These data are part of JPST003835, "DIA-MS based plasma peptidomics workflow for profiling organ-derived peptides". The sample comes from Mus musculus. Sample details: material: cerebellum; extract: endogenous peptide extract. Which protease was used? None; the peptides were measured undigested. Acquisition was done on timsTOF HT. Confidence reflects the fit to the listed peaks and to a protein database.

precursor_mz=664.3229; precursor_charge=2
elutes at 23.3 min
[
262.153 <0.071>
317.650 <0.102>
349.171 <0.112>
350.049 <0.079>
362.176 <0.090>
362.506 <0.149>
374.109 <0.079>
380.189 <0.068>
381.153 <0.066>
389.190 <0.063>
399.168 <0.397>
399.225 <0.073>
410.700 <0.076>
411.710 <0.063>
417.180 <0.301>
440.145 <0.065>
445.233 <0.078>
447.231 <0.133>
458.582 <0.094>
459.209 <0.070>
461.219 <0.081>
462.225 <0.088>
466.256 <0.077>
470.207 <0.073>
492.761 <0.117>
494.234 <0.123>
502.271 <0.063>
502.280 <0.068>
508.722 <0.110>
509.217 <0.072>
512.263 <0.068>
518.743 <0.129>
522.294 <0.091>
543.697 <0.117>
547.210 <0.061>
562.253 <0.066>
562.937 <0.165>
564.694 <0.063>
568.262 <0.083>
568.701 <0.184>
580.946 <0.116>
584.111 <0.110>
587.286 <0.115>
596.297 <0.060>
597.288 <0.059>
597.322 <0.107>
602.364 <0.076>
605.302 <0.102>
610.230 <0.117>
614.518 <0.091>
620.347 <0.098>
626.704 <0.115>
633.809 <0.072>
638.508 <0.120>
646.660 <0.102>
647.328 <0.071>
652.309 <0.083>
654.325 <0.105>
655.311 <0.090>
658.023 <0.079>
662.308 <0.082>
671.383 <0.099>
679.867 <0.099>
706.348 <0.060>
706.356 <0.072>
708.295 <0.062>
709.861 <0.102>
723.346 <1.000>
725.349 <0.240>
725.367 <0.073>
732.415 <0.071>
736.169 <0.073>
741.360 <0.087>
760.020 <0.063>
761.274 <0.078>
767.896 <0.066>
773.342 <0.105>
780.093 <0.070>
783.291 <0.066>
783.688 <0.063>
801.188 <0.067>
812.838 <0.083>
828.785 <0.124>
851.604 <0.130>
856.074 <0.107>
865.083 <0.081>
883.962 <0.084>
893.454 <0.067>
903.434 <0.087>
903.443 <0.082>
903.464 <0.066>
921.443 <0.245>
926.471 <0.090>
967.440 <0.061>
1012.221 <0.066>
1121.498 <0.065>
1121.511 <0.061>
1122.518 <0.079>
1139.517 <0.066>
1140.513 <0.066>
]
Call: PGPQGGTGAPTMSLG, fairly confident
Mods: none
Elemental formula: C55H90N16O20S
Share of listed intensity explained: 25%
Cleavages seen: 6 of 14
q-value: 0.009
Protein: Cdc42 effector protein 1 (Cdc42ep1, Q91W92)
Residues: 2-16
Organism: Mus musculus
Neutral mass: 1326.631 Da
Stretches of unproven order: P1-Q4, T7-G8, P10-T11, M12-S13, L14-G15
Peak assignments:
mz,ion
605.302,y6+
380.189,b4+
494.234,b6+
652.309,b8+
723.346,b9+
921.443,b11+
1139.517,b13+
389.190,y4-H2O+
587.286,y6-H2O+
362.176,b4-H2O+
903.434,b11-H2O+
1121.498,b13-H2O+
893.454,a11+
655.311,parent-H2O++
417.180,int. PTMS
1140.513,b13+ 13C